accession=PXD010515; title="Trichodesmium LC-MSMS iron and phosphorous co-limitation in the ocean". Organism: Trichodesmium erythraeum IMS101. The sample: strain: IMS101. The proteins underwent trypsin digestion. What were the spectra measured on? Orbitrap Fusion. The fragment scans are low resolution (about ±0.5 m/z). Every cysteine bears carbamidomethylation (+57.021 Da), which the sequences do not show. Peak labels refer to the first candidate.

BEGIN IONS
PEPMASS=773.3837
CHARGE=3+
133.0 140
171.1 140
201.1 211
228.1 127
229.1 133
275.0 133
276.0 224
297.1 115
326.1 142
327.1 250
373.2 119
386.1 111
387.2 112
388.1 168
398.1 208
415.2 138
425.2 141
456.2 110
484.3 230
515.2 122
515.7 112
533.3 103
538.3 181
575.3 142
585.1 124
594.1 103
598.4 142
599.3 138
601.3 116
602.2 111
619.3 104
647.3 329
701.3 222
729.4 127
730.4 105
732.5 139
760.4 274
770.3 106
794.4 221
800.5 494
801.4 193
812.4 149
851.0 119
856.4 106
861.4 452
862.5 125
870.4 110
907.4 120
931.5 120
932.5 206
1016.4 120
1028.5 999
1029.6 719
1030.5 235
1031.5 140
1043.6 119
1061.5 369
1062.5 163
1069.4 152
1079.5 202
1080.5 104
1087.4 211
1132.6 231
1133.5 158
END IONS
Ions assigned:
  276.0 b(2)
  373.2 y(3)
  533.3 y(4)
  647.3 y(5)
  701.3 b(6)
  729.4 b(14)^2
  760.4 y(6)
  770.3 b(7)-H2O
  800.5 y(15)-H2O^2
  861.4 y(7)
  862.5 y(7) M+1
  932.5 y(8)
  1016.4 b(9)
  1043.6 y(9)-H2O
  1061.5 y(9)
  1062.5 y(9) M+1
  1069.4 b(10)-H2O
  1087.4 b(10)
  1132.6 y(10)
  1133.5 y(10) M+1
Plausible peptides:
1. DCPTQVSVEAVAEATINCLLK, 99%
Molecular formula: C97H164N26O35S2 | Monoisotopic mass: 2317.1294 Da | Matched intensity: 36% | Bond coverage: 12 of 20 | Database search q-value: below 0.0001 | Species: Trichodesmium erythraeum